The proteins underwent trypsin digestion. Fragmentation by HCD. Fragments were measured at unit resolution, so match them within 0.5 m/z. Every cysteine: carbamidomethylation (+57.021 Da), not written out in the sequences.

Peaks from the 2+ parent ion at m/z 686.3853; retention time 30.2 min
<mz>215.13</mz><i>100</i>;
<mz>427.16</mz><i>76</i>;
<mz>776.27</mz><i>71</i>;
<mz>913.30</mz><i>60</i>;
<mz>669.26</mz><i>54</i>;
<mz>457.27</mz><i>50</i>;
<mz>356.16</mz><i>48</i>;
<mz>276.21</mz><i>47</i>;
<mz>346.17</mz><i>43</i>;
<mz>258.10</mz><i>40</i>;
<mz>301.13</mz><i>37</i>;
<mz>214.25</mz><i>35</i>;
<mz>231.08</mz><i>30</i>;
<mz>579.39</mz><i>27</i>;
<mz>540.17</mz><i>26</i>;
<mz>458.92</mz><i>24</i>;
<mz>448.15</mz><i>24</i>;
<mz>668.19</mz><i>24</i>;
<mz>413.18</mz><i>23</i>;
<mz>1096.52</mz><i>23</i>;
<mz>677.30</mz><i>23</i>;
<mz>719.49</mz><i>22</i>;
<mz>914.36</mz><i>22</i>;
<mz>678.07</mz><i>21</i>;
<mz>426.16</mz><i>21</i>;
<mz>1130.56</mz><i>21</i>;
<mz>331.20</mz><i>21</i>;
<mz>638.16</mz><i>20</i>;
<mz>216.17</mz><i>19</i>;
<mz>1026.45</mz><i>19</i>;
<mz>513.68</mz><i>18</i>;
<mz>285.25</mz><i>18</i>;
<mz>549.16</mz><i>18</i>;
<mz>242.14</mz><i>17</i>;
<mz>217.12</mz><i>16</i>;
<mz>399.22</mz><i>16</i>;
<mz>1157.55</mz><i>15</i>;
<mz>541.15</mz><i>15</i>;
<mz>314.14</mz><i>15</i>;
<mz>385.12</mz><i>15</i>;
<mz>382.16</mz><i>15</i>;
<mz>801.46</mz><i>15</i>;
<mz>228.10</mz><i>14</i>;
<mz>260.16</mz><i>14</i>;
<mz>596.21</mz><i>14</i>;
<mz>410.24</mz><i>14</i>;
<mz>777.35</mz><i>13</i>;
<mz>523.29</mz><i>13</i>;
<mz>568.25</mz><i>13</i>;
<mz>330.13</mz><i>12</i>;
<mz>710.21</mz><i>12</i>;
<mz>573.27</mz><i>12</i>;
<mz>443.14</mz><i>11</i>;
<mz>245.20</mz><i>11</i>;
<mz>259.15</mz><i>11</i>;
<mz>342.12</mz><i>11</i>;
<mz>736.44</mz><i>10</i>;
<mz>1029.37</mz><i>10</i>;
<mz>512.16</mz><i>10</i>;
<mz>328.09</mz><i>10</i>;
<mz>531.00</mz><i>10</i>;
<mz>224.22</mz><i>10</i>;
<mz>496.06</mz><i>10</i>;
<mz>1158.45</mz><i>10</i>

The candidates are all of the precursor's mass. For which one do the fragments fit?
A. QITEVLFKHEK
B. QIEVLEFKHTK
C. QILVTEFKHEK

A = QITEVLFKHEK. Compare the matched b and y ions: 9 for A, 5 for B and 7 for C.

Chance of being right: 95%
Fragment ions: 214.25 a2, 224.22 b2-H2O, 242.14 b2, 276.21 y2, 413.18 y3, 523.29 y4-H2O, 677.30 p-H2O^2+, 801.46 y6, 1029.37 y8, 1096.52 b9, 1130.56 y9